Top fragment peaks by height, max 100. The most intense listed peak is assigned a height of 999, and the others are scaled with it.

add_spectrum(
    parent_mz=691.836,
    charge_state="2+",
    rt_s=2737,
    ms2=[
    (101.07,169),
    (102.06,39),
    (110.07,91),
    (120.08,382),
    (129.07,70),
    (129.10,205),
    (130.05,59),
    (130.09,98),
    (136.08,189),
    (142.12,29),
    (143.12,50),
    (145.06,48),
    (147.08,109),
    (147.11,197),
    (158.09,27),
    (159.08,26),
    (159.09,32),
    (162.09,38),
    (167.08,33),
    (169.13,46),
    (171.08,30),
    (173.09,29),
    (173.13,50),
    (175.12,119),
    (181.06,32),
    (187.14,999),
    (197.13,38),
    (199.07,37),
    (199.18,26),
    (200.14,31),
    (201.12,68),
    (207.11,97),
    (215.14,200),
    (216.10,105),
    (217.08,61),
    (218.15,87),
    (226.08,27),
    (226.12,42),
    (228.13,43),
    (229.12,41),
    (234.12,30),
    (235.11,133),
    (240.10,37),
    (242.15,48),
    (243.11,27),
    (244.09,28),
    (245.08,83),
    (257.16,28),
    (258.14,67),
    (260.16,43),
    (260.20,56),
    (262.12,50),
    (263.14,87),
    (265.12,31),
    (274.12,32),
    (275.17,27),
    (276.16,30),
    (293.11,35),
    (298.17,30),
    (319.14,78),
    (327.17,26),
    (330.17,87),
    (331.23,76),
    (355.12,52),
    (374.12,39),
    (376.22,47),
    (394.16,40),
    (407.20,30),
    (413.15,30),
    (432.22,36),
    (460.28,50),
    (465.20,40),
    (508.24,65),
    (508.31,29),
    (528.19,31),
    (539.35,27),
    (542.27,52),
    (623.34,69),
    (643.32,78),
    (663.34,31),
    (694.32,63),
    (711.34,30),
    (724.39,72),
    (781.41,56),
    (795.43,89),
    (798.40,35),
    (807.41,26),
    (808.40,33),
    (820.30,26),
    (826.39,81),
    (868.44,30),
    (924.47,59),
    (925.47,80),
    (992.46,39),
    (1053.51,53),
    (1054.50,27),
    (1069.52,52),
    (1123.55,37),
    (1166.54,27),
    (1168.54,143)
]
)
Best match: TLDEEATYEIAK
Estimated probability: 99%
Not ruled out: none in contention
PTMs: none; Chemical formula: C60H95N13O24; Calculated mass: 1381.6613 Da; Intensity explained: 42%; Bonds covered: 10 of 11; From protein: DNA ligase 1 (DNAlig1, Q9W1H4); Protein positions: 553-564
Annotation: 187.14 a2, 129.10 y1-H2O, 215.14 b2, 147.11 y1, 136.08 imm Y, 1168.54 y10, 130.09 y1-NH3, 795.43 y7, 330.17 b3, 218.15 y2, 331.23 y3, 724.39 y6, 623.34 y5, 201.12 y2-NH3, 924.47 y8, 1053.51 y9, 460.28 y4, 394.16 int TYE, 465.20 int EATY, 374.12 int DEE, 102.06 imm E, 197.13 b2-H2O, 200.14 y2-H2O

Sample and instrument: The sample was taken from Drosophila melanogaster. Proteins were cut into peptides with trypsin. Note that the data were acquired on Q Exactive with HCD fragmentation.